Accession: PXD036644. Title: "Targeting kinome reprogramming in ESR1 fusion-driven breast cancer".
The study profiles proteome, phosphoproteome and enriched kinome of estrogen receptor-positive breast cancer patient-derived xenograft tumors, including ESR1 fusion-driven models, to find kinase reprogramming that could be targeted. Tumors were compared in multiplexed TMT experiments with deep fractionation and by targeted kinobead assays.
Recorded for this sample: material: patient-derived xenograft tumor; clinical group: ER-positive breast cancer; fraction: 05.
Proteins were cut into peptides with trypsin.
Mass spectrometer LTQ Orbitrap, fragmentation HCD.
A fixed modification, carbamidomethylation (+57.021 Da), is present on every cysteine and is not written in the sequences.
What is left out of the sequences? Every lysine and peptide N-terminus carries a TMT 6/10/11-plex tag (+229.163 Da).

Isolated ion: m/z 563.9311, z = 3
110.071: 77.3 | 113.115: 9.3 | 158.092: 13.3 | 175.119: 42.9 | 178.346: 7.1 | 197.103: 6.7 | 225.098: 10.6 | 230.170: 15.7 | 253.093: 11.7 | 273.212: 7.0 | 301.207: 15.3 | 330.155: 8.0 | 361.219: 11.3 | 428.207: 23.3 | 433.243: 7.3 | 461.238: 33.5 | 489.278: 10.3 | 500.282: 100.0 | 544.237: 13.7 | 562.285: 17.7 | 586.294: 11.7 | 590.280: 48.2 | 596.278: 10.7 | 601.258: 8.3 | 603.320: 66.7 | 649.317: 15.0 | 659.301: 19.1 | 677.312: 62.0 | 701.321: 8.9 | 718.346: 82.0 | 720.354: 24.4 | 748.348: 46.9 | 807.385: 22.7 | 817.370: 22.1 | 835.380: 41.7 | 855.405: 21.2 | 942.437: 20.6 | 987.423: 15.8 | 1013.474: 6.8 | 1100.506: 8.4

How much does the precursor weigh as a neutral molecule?
(m/z − 1.00728) × 3 = 1688.771 Da.

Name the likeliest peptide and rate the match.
{"ACESASHDNQSVR": "99%"}

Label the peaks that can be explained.
  110.07 H immonium
  158.09 y1-17
  175.12 y1
  197.10 internal-SH-28
  225.10 internal-SH
  230.17 cleaved tag
  253.09 internal-HD
  273.21 a1
  301.21 b1
  361.22 y3
  428.21 y7^2
  433.24 a2
  461.24 b2
  489.28 y4
  544.24 b8^2
  562.29 a3
  586.29 y5-17
  590.28 b3
  601.26 b9^2
  603.32 y5
  649.32 a4
  659.30 b4-18
  677.31 b4
  701.32 y6-17
  718.35 y6
  720.35 a5
  748.35 b5
  807.39 a6
  817.37 b6-18
  835.38 b6
  855.41 y7
  942.44 y8
  1013.47 y9
  1100.51 y10

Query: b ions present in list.
b1, b2, b3, b4, b5, b6, b8 and b9.

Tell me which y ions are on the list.
y1, y3, y4, y5, y6, y7, y8, y9 and y10.